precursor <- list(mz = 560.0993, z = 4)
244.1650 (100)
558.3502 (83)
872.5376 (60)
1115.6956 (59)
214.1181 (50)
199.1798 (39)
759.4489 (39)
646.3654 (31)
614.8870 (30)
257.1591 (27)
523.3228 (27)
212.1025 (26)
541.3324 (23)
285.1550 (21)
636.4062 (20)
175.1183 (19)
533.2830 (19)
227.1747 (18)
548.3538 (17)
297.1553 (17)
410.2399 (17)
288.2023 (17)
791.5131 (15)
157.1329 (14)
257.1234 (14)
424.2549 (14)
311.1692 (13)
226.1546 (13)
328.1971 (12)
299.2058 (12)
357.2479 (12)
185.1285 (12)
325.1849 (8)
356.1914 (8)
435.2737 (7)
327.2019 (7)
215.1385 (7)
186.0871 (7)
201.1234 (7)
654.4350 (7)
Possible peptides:
- LLGGVTIAAGGVLPNIHAILLPK 90%
Molecular formula: C105H181N27O26
Precursor error: +0.4 ppm
Intensity explained: 72%
Cleavages seen: 7 of 22
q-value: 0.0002
Protein: Histone H2A (PTTT1_LOCUS54845, A0A8J9X9J9)
Position in protein: 98-120
Organism: Phaeodactylum tricornutum
Fragment annotation:
244.1650 (100) y2
558.3502 (83) y10 2+
872.5376 (60) none
1115.6956 (59) y10
214.1181 (50) internal GGV
199.1798 (39) a2
759.4489 (39) none
646.3654 (31) internal PNIHAI
614.8870 (30) y11 2+
257.1591 (27) none
523.3228 (27) b6-H2O
212.1025 (26) internal PN
541.3324 (23) b6
285.1550 (21) internal AGGV
636.4062 (20) b7-H2O
175.1183 (19) none
533.2830 (19) internal PNIHA
227.1747 (18) b2
548.3538 (17) none
297.1553 (17) none
410.2399 (17) none
288.2023 (17) none
791.5131 (15) y7
157.1329 (14) internal IA-CO
257.1234 (14) internal AAGG
424.2549 (14) internal VLPN
311.1692 (13) none
226.1546 (13) y2-H2O
328.1971 (12) none
299.2058 (12) none
357.2479 (12) y3
185.1285 (12) internal IA
325.1849 (8) internal LPN
356.1914 (8) none
435.2737 (7) internal IHAI
327.2019 (7) internal LGGV
215.1385 (7) internal TI
186.0871 (7) internal AGG
201.1234 (7) internal VT
654.4350 (7) none

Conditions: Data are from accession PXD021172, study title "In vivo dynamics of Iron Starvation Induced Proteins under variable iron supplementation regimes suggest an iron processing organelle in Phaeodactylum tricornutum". Sample from Phaeodactylum tricornutum. Conditions of this sample: material: cells. Digestion of the proteins employed trypsin. Note that the instrument was Q Exactive Plus.